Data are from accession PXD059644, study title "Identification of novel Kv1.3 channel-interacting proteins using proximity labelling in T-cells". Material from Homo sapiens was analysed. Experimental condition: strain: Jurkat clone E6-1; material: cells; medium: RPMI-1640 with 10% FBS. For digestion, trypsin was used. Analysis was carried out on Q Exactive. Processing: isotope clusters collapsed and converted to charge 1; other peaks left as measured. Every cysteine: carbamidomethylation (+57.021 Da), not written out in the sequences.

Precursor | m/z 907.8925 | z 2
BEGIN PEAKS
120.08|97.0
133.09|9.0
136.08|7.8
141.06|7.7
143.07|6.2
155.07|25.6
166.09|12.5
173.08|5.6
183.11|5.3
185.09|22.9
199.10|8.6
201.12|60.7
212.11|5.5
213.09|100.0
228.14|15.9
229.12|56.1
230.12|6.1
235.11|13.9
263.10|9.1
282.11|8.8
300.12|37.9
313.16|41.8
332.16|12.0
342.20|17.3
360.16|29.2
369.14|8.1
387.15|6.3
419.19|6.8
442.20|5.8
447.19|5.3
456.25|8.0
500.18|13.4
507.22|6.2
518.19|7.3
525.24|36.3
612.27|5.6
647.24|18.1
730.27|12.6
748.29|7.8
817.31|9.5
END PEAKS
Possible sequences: {"DILNPDSSMETSPDFF": "90%"}
Modified residues: none
Precursor mass error: -0.7 ppm
Intensity explained: 80%
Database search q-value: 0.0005
Source protein: Gamma-interferon-inducible protein 16 (IFI16, Q16666)
Species: Homo sapiens
Peptide ends: one end was not made by the enzyme
Peak assignments: imm(F) = 120.08, y1 = 166.09, int. SP = 185.09, a2 = 201.12, int. NP = 212.11, int. PD = 213.09, int. LN = 228.14, b2 = 229.12, int. DF-CO = 235.11, int. DF = 263.10, int. PDS-H2O = 282.11, int. PDS = 300.12, y2 = 313.16, b3 = 342.20, int. PDF = 360.16, int. PDSS = 387.15, int. SPDF = 447.19, b4 = 456.25, y4-H2O = 507.22, int. PDSSM = 518.19, y4 = 525.24, y5 = 612.27, int. PDSSME = 647.24